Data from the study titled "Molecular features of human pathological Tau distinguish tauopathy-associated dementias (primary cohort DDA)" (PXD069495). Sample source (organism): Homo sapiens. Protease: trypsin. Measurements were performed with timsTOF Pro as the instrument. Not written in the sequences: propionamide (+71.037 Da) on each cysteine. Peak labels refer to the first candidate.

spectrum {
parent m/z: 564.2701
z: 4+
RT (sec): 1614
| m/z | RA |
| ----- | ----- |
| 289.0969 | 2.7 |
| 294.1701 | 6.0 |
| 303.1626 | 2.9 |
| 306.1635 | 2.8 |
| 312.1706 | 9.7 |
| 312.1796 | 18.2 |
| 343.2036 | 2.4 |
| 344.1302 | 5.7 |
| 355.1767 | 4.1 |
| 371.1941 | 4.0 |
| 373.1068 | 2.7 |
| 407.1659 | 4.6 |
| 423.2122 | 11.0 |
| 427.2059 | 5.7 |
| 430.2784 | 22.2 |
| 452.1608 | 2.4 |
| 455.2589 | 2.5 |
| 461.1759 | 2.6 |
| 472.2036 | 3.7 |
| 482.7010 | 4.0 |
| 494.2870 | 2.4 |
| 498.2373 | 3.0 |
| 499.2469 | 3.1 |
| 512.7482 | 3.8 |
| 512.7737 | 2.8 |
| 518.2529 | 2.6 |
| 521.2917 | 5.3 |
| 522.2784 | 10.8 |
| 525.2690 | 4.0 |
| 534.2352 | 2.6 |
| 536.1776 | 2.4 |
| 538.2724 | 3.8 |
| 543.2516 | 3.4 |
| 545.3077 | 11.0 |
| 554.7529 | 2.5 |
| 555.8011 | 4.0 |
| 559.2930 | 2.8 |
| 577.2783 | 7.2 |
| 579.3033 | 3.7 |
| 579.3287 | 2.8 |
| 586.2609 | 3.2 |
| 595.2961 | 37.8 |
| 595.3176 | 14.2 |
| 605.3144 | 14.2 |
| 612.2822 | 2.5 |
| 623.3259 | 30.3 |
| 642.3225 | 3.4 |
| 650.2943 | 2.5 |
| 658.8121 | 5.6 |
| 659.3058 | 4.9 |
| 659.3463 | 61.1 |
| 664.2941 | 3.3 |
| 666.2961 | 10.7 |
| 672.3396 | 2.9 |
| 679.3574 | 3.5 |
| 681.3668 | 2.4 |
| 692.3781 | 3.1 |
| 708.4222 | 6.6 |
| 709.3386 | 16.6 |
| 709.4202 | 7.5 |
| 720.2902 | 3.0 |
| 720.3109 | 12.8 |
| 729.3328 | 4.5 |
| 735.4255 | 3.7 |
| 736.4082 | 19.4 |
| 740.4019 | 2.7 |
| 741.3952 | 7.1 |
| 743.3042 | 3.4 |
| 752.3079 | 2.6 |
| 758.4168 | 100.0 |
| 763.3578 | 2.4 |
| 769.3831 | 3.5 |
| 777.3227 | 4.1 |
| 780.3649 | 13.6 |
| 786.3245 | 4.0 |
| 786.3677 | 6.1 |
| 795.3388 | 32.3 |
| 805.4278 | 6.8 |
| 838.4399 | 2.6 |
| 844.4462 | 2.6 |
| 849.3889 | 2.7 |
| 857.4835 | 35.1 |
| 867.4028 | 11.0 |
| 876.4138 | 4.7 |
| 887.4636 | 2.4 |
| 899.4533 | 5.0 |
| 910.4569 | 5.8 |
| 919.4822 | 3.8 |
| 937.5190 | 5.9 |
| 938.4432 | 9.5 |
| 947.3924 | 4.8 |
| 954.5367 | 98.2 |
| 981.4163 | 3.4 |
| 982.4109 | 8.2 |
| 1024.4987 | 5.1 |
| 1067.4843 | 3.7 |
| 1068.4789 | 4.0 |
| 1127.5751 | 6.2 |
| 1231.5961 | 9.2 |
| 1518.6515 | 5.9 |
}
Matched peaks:
y_2: 312.1796
y_3: 427.2059
y_4: 498.2373
y_5: 595.2961
y_6: 709.3386
y_6^2+: 355.1767
y_7: 780.3649
y_8: 867.4028
y_9: 938.4432
y_10: 1067.4843
y_13: 1518.6515
b_2: 294.1701
b_3: 423.2122
b_4: 522.2784
b_5: 623.3259
b_5^2+: 312.1706
b_6: 736.4082
b_7: 910.4569
b_8: 1024.4987
b_8^2+: 512.7482
b_10^2+: 658.8121
y_5-18: 577.2783
y_7-17: 763.3578
y_8-18: 849.3889
y_12-17^2+: 664.2941
b_5-18: 605.3144
b_5-18^2+: 303.1626
b_10-17^2+: 650.2943
b_12-17^2+: 729.3328
a_4: 494.2870
int. CNY: 452.1608
y_10 isotope: 1068.4789
Matches:
1. RHEVTICNYEASANPADHR (99%)
Molecular formula: C93H144N32O32S
Theoretical neutral mass: 2253.0345 Da
Matched intensity: 31%
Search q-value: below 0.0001
Protein match: PITH domain-containing protein 1 (PITHD1, Q9GZP4)
Residues: 181-199
Protein's organism: Homo sapiens
Neutral mass: 2253.051 Da
Stretches of unproven order: R1-H2, H18-R19